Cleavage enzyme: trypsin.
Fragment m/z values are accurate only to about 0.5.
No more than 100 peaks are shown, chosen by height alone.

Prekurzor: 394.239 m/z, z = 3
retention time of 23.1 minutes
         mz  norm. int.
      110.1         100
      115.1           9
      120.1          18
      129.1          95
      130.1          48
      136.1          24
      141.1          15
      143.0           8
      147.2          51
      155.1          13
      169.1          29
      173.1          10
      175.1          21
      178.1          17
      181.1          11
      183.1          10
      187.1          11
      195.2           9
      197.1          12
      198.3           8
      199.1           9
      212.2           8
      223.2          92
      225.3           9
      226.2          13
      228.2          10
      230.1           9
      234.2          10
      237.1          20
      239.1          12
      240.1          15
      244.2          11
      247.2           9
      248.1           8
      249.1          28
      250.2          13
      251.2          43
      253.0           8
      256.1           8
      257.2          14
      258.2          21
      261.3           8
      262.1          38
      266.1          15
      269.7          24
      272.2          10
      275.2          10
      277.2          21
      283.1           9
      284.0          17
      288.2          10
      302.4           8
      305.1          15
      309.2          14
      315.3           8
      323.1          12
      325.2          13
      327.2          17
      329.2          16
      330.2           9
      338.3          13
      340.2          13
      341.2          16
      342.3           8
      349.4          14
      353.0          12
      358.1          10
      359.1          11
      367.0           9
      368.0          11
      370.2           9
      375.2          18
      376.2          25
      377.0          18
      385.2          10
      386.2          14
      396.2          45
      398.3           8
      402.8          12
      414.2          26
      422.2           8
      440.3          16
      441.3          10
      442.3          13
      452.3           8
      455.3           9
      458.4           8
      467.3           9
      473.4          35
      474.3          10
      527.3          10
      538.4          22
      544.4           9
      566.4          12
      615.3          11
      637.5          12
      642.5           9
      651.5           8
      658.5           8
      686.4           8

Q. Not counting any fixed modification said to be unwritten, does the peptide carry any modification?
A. No, none.

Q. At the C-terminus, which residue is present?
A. It is lysine (K).

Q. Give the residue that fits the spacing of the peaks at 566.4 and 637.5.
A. Peak-to-peak difference 71.1; matches alanine (A), residue mass 71.0.

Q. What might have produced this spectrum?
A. APVKVAAAPTQK
P(correct): 0.99

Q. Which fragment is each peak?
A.
147.2  y1
275.2  y2
376.2  y3
473.4  y4
544.4  y5
615.3  y6
686.4  y7
169.1  b2
566.4  b6
637.5  b7
129.1  y1-H2O
474.3  y4 isotope

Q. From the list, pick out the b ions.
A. b2, b6 and b7.